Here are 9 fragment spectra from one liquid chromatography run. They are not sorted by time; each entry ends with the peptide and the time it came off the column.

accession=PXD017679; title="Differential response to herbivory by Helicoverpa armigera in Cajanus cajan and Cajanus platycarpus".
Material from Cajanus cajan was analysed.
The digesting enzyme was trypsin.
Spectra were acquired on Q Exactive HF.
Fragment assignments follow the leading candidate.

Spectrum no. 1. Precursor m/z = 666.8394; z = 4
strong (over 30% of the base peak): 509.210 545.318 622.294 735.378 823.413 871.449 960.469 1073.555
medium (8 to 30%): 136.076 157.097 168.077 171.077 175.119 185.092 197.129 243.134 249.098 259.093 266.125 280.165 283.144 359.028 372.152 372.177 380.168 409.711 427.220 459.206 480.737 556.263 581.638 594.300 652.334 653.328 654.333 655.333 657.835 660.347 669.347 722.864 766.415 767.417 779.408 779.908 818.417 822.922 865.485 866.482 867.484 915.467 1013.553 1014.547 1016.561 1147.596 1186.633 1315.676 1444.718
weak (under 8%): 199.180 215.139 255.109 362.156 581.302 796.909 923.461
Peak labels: {"960.469": "y7", "622.294": "b5", "509.210": "b4", "823.413": "y6", "1073.555": "y8", "545.318": "y4", "735.378": "b6", "871.449": "y14++", "660.347": "y5", "1186.633": "y9", "136.076": "Y immonium", "266.125": "b2", "818.417": "b7-H2O", "556.263": "internal PSLEE", "669.347": "internal PSLEEI", "1315.676": "y10", "480.737": "y7++", "822.922": "y13++", "1444.718": "y11", "175.119": "y1", "157.097": "internal SP-CO", "185.092": "internal SP", "427.220": "internal PSLE", "372.177": "internal LEE", "594.300": "a5", "779.908": "y12++ isotope", "581.638": "y14+++ isotope", "259.093": "internal EE", "779.408": "y12++", "243.134": "internal EL", "380.168": "b3", "249.098": "b2-NH3", "722.864": "y11++", "409.711": "b7-H2O++", "197.129": "internal LT-H2O", "372.152": "internal QNE", "459.206": "internal SLEE", "362.156": "b3-H2O", "255.109": "b4++", "581.302": "y14+++", "215.139": "internal LT", "923.461": "b8"}
Likeliest peptide: HQNELLTSPSLEEIIHYDLWAR
Confidence: 99%
RT: 107.1 min

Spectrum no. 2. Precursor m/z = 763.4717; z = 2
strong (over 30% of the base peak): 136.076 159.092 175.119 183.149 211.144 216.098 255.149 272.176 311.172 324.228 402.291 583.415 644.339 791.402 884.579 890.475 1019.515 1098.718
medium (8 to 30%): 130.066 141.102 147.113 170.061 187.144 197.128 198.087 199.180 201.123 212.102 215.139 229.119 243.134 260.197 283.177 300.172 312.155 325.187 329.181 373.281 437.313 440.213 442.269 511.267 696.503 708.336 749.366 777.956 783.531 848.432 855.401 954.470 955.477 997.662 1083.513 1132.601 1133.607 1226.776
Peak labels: {"272.176": "a2", "583.415": "y5", "884.579": "y8", "324.228": "internal LPI", "159.092": "W immonium", "1098.718": "y10", "300.172": "b2", "260.197": "y2", "783.531": "y7", "373.281": "y3", "997.662": "y9", "1226.776": "y11", "511.267": "b4-H2O", "147.113": "y1", "437.313": "internal LPII", "696.503": "y6"}
Likeliest peptide: WLQTITSLPIILK
Confidence: 99%
RT: 111.7 min

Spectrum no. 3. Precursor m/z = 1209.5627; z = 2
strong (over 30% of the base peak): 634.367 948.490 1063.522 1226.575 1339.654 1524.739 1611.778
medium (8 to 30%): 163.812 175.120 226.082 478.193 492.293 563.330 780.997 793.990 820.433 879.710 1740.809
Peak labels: {"1226.575": "y11", "634.367": "y6", "948.490": "y9", "1524.739": "y14", "1611.778": "y15", "1339.654": "y12", "1063.522": "y10", "563.330": "y5", "492.293": "y4", "226.082": "b2-H2O", "175.120": "y1", "1740.809": "y16", "478.193": "internal YDQA", "820.433": "y8"}
Likeliest peptide: QDISSFESGQIYDQADAAGFIR
Confidence: 99%
RT: 87.7 min

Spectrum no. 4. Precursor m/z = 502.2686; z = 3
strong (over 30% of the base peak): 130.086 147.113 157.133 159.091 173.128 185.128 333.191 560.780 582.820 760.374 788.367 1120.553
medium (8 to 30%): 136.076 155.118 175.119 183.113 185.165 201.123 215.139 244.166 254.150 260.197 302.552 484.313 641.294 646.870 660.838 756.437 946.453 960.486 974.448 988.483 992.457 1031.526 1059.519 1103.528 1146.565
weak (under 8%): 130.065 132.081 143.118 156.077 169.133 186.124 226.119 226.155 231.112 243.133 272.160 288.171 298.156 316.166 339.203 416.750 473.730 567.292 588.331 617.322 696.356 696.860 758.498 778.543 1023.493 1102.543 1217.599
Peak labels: {"173.128": "internal SI-CO", "1120.553": "y9", "159.091": "W immonium", "560.780": "y9++", "147.113": "y1", "157.133": "a2", "130.086": "y1-NH3", "185.128": "b2", "333.191": "y2", "254.150": "b3-H2O", "201.123": "internal SI", "1103.528": "y9-NH3", "183.113": "internal SI-H2O", "660.838": "y11++", "244.166": "a3", "316.166": "y2-NH3", "696.860": "y12++ isotope", "272.160": "b3", "1102.543": "y9-H2O", "696.356": "y12++", "1023.493": "y8", "567.292": "y4", "617.322": "y10++"}
Likeliest peptide: LASIPGRNESFWK
Confidence: 99%
RT: 63.6 min

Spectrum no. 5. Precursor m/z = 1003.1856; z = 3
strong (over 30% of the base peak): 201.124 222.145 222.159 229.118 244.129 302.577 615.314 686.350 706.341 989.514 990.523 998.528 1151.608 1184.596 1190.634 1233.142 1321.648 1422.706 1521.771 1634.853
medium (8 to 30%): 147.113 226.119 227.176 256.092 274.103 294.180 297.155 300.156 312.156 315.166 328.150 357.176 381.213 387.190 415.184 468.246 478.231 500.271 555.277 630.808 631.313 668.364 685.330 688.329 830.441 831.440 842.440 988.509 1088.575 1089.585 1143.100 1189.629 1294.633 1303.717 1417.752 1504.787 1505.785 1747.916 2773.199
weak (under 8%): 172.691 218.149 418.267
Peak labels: {"706.341": "b6", "1151.608": "y22++", "201.124": "a2", "1184.596": "y12", "229.118": "b2", "1422.706": "y14", "1521.771": "y15", "998.528": "y10", "1321.648": "y13", "1634.853": "y16", "244.129": "internal DK", "615.314": "y5", "1233.142": "y23++", "686.350": "y6", "688.329": "b6-H2O", "468.246": "y4", "842.440": "y8", "415.184": "b4", "147.113": "y1", "631.313": "b11++ isotope", "294.180": "y2", "668.364": "internal PTENLL", "478.231": "internal ADKY", "555.277": "internal PTENL", "381.213": "y3", "357.176": "internal ENL", "1143.100": "y22-NH3++", "300.156": "b3", "315.166": "internal ADK", "630.808": "b11++", "227.176": "internal LL", "387.190": "a4", "328.150": "internal PTE"}
Likeliest peptide: DLADKYPTENLLLVTHGEGVGVAFSSFK
Confidence: 99%
RT: 100.3 min

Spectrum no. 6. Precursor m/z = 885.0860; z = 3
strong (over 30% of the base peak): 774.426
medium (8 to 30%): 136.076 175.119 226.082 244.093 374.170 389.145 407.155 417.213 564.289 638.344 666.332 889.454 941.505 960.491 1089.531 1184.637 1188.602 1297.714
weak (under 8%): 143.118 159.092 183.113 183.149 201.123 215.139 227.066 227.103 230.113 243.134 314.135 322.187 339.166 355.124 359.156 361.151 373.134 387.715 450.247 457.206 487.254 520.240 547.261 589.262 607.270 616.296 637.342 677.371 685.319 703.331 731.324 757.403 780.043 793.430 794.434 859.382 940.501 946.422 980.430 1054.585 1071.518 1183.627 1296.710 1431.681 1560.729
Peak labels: {"774.426": "y6", "1089.531": "y9", "136.076": "Y immonium", "244.093": "b2", "407.155": "b3", "889.454": "y7", "960.491": "y8", "374.170": "internal PEF", "564.289": "y4", "175.119": "y1", "1188.602": "y10", "389.145": "b3-H2O", "226.082": "b2-H2O", "227.103": "internal PE", "757.403": "y6-NH3", "616.296": "internal PEFLE", "387.715": "y6++", "322.187": "y2", "677.371": "y5", "1431.681": "y12", "731.324": "internal PEFLED", "201.123": "internal IS", "215.139": "internal LE-CO", "1071.518": "y9-H2O", "607.270": "b5", "589.262": "b5-H2O", "980.430": "b8", "450.247": "y3", "227.066": "b2-NH3", "520.240": "b4", "1560.729": "y13", "183.113": "internal IS-H2O", "355.124": "internal EDQ-H2O", "314.135": "internal SPE", "243.134": "internal LE", "547.261": "y4-NH3", "373.134": "internal EDQ", "487.254": "internal PEFL"}
Likeliest peptide: ENYISPEFLEDQVEADPINQFR
Confidence: 99%
Another precursor seems to contribute: SAAEILELFGVPHEVR [z=2] - b3 230.113, b4 359.156, y5 637.342, y7 793.430, y8 940.501
RT: 103.0 min

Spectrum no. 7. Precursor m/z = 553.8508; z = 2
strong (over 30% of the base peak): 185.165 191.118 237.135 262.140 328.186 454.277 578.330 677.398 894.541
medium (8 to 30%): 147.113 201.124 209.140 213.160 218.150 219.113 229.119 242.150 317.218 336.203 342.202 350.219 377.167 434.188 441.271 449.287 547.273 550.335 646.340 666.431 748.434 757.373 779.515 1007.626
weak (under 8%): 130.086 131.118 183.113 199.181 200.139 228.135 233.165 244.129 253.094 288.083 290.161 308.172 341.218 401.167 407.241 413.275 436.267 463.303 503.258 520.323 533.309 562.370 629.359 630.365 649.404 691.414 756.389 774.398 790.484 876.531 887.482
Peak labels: {"185.165": "a2", "894.541": "y8", "454.277": "y4", "237.135": "internal VH", "328.186": "b3", "213.160": "b2", "666.431": "y6", "342.202": "internal IDL", "779.515": "y7", "229.119": "internal ID", "336.203": "internal VHV", "209.140": "internal VH-CO", "147.113": "y1", "350.219": "internal LVH", "1007.626": "y9", "201.124": "y2-NH3", "317.218": "y3", "441.271": "b4", "218.150": "y2", "449.287": "internal LVHV", "130.086": "y1-NH3", "649.404": "y6-NH3", "790.484": "b7", "308.172": "internal HVA", "200.139": "y2-H2O", "413.275": "a4", "463.303": "internal LLVH", "876.531": "y8-H2O", "407.241": "internal VHVA", "436.267": "y4-H2O"}
Likeliest peptide: VIDLLVHVAK
Confidence: 99%
RT: 70.7 min

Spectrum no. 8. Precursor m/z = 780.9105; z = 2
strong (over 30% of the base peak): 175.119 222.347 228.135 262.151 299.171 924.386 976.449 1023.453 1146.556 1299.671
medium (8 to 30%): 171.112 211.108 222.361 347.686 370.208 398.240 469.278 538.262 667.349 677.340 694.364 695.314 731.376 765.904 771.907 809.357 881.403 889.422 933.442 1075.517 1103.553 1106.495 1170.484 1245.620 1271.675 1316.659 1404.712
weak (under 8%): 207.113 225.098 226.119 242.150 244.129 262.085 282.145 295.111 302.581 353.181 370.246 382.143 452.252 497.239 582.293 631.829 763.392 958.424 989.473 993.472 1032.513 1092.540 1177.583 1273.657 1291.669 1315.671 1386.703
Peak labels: {"262.151": "y2", "1299.671": "b12", "228.135": "b2", "299.171": "b3", "1146.556": "y10-NH3", "976.449": "y8-NH3", "175.119": "y1", "1316.659": "y12-NH3", "694.364": "y5", "1271.675": "a12", "771.907": "prec-H2O++", "1075.517": "y9-NH3", "889.422": "y7-NH3", "1245.620": "y11-NH3", "398.240": "b4", "370.208": "internal QAVA", "469.278": "b5", "731.376": "y13++", "538.262": "y4", "667.349": "y12++", "211.108": "b2-NH3", "171.112": "internal AV", "677.340": "y5-NH3", "497.239": "y8++", "1092.540": "y9", "631.829": "y11++", "1386.703": "b13", "582.293": "y10++", "993.472": "y8", "242.150": "internal AVA", "282.145": "b3-NH3", "1315.671": "y12-H2O", "370.246": "a4", "452.252": "b5-NH3"}
Likeliest peptide: VQAVAVSPDRFESR
Confidence: 99%
Another precursor seems to contribute: GVSFM[+15.9949]VDNC[+57.0215]STTAR [z=2] - b3 244.129, y6 695.314, y7 809.357, y8 924.386, y9 1023.453, y10 1170.484
RT: 50.2 min

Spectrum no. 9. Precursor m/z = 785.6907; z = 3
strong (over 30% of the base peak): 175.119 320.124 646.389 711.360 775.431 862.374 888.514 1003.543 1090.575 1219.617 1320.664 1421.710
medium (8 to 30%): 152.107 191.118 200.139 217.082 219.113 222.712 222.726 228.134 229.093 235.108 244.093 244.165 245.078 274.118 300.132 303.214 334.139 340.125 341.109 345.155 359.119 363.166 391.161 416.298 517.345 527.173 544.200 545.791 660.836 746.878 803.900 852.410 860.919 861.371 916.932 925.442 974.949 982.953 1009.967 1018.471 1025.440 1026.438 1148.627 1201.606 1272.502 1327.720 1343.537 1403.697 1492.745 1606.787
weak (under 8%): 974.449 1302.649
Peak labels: {"1320.664": "y11", "1090.575": "y9", "1421.710": "y12", "775.431": "y6", "320.124": "b3", "1219.617": "y10", "175.119": "y1", "888.514": "y7", "1003.543": "y8", "711.360": "y12++", "646.389": "y5", "517.345": "y4", "1492.745": "y13", "191.118": "internal FA-CO", "982.953": "y17++", "803.900": "y14++", "1018.471": "y18++", "200.139": "y3-NH3++", "334.139": "internal DFA", "300.132": "internal NNA", "245.078": "internal DE", "303.214": "y2", "660.836": "y11++", "746.878": "y13++", "1201.606": "y10-H2O", "860.919": "y15++", "416.298": "y3", "229.093": "internal NN", "219.113": "internal FA", "925.442": "y16++", "852.410": "y15-NH3++", "217.082": "internal ES", "545.791": "y9++", "391.161": "b4", "1606.787": "y14", "974.949": "y17-NH3++ isotope", "341.109": "internal DEN-H2O", "916.932": "y16-NH3++", "1009.967": "y18-NH3++", "359.119": "internal DEN", "1403.697": "y12-H2O", "363.166": "a4", "244.093": "internal EN", "974.449": "y17-NH3++", "1302.649": "y11-H2O"}
Likeliest peptide: GDFADENNATTESDIEETLKR
Confidence: 99%
RT: 66.2 min